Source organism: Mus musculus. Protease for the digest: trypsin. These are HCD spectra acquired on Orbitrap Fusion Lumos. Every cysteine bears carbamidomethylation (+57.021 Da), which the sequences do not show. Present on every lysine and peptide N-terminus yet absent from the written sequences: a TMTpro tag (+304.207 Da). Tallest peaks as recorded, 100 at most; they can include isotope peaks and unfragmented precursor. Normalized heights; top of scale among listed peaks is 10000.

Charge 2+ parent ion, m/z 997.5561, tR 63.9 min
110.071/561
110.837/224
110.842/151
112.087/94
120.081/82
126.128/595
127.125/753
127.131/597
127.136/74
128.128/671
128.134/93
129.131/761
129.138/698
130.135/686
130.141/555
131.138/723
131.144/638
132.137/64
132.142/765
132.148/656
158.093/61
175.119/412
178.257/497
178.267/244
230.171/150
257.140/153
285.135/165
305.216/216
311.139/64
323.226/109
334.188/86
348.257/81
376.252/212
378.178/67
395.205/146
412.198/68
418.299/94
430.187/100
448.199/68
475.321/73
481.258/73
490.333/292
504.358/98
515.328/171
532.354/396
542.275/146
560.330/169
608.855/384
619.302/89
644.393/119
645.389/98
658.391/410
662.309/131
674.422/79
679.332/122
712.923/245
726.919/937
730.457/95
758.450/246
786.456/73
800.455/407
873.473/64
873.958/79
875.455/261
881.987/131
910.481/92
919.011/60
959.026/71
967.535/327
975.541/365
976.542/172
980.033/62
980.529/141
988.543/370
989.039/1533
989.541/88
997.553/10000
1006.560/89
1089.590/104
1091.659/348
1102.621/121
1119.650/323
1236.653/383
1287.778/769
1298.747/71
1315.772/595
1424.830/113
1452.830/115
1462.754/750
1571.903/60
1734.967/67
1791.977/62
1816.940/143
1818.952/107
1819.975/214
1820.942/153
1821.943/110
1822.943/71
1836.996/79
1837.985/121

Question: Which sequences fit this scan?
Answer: ARPEFTLPVHFYGR
Probability correct: 99%
Other candidates: none in contention

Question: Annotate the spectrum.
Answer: 110.071 is imm. H; 112.087 is imm. R-NH3; 120.081 is imm. F; 126.128 is reporter ion; 127.125 is reporter ion; 127.131 is reporter ion; 127.136 is reporter ion; 128.128 is reporter ion; 128.134 is reporter ion; 129.131 is reporter ion; 129.138 is reporter ion; 130.135 is reporter ion; 130.141 is reporter ion; 131.138 is reporter ion; 131.144 is reporter ion; 132.137 is reporter ion; 132.142 is reporter ion; 132.148 is reporter ion; 158.093 is y(1)-NH3; 175.119 is y(1); 257.140 is int(HF-CO); 285.135 is int(HF); 305.216 is intact tag; 311.139 is int(FY); 334.188 is int(PVH); 348.257 is a(1); 376.252 is b(1); 378.178 is y(3)-NH3; 395.205 is y(3); 448.199 is int(HFY); 481.258 is int(PVHF); 504.358 is a(2); 515.328 is b(2)-NH3; 532.354 is b(2); 542.275 is y(4); 560.330 is b(7)^2+; 608.855 is b(8)^2+; 658.391 is b(9)^2+; 662.309 is y(5)-NH3; 679.332 is y(5); 726.919 is b(10)^2+; 730.457 is a(4); 758.450 is b(4); 800.455 is b(11)^2+; 873.473 is b(12)-NH3^2+; 875.455 is y(7); 881.987 is b(12)^2+; 988.543 is y(8); 989.039 is parent-NH3^2+; 989.541 is parent-NH3^2+ isotope; 997.553 is parent^2+; 1006.560 is b(6); 1089.590 is y(9); 1091.659 is a(7); 1102.621 is b(7)-NH3; 1119.650 is b(7); 1236.653 is y(10); 1287.778 is a(9); 1298.747 is b(9)-NH3; 1315.772 is b(9); 1424.830 is a(10); 1452.830 is b(10); 1462.754 is y(12); 1819.975 is b(13)

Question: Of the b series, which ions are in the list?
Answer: b1, b2, b4, b6, b7, b8, b9, b10, b11, b12 and b13.

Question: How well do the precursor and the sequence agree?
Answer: The m/z should be 997.5502 in theory, so the error is +5.9 ppm.

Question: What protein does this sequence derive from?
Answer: Glycogen phosphorylase, muscle form (Pygm, Q9WUB3), residues 193 to 206 (not unique: other genes encoding it, 1).